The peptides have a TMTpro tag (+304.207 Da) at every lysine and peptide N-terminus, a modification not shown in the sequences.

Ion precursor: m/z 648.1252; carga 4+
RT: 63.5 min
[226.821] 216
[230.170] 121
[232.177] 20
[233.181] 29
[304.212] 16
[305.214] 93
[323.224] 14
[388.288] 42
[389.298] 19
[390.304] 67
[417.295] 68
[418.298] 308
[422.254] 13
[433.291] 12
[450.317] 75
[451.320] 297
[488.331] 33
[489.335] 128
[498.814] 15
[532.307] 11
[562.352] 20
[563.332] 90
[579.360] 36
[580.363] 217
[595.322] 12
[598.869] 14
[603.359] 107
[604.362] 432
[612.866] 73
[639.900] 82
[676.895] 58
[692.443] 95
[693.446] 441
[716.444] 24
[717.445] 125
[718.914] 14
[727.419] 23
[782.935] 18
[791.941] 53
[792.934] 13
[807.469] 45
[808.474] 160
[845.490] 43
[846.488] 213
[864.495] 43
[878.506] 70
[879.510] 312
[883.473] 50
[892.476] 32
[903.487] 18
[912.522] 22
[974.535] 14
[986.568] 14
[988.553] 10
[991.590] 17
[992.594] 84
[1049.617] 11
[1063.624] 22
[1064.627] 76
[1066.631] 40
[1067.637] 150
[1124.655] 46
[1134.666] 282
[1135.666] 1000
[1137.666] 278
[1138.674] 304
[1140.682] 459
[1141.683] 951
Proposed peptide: KQMEVQTENSILEK
Certainty: almost certain, 99%
Other candidates: n/a
PTMs: only the fixed ones; Monoisotopic mass: 2588.4665 Da; Precursor mass error: +2.0 ppm; Explained intensity: 18%; Backbone bonds with an ion: 11 of 13; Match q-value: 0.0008; From protein: Uncharacterized protein (Bd2124, Q6ML92); Position in protein: 38-51; Protein's organism: Bdellovibrio bacteriovorus; Neutral mass: 2588.472 Da; Order not fixed by the main ion series: K1-Q2, N9-S10
Peak labels:
| m/z | ion |
|---|---|
| 305.214 | cleaved tag |
| 433.291 | b2++ |
| 451.320 | y1 |
| 498.814 | b3++ |
| 562.352 | y2-H2O |
| 563.332 | b4++ |
| 580.363 | y2 |
| 612.866 | b5++ |
| 676.895 | b6++ |
| 693.446 | y3 |
| 727.419 | b7++ |
| 782.935 | b8-H2O++ |
| 791.941 | b8++ |
| 883.473 | b10-H2O++ |
| 892.476 | b10++ |

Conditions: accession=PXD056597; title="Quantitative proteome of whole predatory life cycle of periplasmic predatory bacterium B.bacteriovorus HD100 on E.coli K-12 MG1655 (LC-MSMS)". Sample: Bdellovibrio bacteriovorus HD100. Conditions of this sample: strain: HD100 and K-12 MG1655; material: cell pellet; genotype: wild type; medium: Ca/HEPES buffer. Proteolysis: trypsin. Data were collected on Orbitrap Fusion Lumos.